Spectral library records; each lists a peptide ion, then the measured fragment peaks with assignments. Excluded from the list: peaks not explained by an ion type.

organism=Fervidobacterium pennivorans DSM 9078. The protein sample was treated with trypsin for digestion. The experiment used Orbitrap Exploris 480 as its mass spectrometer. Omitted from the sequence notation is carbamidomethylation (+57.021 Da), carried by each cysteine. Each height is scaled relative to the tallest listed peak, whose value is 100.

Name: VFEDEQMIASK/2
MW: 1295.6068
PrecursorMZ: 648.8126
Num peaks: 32
120.0811 100 Imm-F
129.1025 21 y1-H2O
130.0865 5 y1-NH3
147.1132 12 y1
216.1350 3 y2-H2O
219.1497 84 a2
227.0670 2 int ED-H2O
234.1455 14 y2
240.0989 2 int EQ-H2O
245.0770 4 int ED
247.1449 26 b2
249.1244 13 int FE-CO
258.1091 3 int EQ
277.1191 11 int FE
305.1826 25 y3
371.1391 2 int EQM-H2O
373.1369 9 int DEQ
389.1523 2 int EQM
392.1463 5 int FED
418.2676 13 y4
504.1764 8 int DEQM
549.3079 10 y5
660.3454 3 y6-NH3
677.3679 8 y6
788.3979 2 y7-H2O
806.4094 10 y7
903.4269 2 y8-H2O
904.4044 3 y8-NH3
921.4373 31 y8
1032.4700 10 y9-H2O
1050.4794 45 y9
1197.5485 13 y10
Probability correct: 99%

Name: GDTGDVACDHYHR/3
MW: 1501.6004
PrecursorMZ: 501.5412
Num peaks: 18
133.0432 14 Imm-C(cam)
145.0608 37 a2
173.0557 57 b2
175.1190 95 y1
256.0930 23 b3-H2O
272.1247 22 int GDV
274.1035 58 b3
306.6540 27 y4++
312.1777 44 y2
444.1829 47 y6++
475.2417 47 y3
479.7012 100 y7++
529.2352 54 y8++
586.7499 31 y9++
612.3013 72 y4
615.2596 53 y10++
887.3574 57 y6
958.3944 71 y7
Probability correct: 99%

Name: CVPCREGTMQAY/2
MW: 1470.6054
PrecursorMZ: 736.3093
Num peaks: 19
133.0428 8 a1
136.0755 8 Imm-Y
182.0804 14 y1
200.1031 2 int QA
232.1113 100 a2
253.1184 5 y2
260.1064 19 b2
363.1651 2 y3-H2O
480.7051 11 b8++
606.7540 3 y10++
932.4089 7 a8
960.4009 19 b8
1063.4473 4 a9
1091.4366 7 b9
1115.4639 3 y9
1191.5016 3 a10
1195.4835 6 y10-NH3
1212.5116 69 y10
1219.4950 4 b10
Probability correct: 99%

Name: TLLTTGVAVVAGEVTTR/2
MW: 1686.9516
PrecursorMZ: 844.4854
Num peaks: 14
175.1190 28 y1
187.1440 52 a2
215.1389 78 b2
328.2236 16 b3
476.2866 12 y4
662.3470 30 y6
733.3835 42 y7
832.4525 63 y8
931.5203 57 y9
1002.5569 100 y10
1101.6228 23 y11
1158.6497 64 y12
1259.6930 49 y13
1360.7441 40 y14
Probability correct: 99%